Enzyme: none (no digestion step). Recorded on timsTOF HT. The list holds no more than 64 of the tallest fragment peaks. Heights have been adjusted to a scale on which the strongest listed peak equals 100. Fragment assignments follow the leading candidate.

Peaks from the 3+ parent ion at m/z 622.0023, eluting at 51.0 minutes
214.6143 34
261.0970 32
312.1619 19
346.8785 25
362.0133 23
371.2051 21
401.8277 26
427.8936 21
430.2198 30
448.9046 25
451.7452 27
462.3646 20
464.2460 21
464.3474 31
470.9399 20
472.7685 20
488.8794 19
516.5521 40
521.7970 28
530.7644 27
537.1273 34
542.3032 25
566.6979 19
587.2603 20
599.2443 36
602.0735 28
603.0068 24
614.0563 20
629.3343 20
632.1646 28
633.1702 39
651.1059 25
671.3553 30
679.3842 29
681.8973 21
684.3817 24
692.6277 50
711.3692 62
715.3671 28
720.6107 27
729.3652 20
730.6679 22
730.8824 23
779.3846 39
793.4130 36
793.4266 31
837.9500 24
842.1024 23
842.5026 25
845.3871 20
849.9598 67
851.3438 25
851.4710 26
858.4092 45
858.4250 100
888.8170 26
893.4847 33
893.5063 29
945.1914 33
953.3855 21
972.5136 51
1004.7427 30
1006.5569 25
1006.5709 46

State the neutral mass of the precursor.
The expression (m/z − 1.00728) × 3 evaluates to 1862.985 Da.

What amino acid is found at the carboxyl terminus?
F, phenylalanine.

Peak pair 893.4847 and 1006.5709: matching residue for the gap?
The separation is 113.0862, consistent with leucine or isoleucine (L/I) at residue mass 113.0841.

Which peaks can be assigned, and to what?
679.3842,y5
893.4847,y7
1006.5709,y8
214.6143,b4++
858.4250,b7
671.3553,b11++
793.4130,b13++
849.9598,b14++
371.2051,int. VDR

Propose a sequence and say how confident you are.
{"RSSPPWFIVDRPFLF": "high, 99%"}

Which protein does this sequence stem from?
Glia-derived nexin (Serpine2, Q07235), residues 364 to 378.

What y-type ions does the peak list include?
y5, y7 and y8.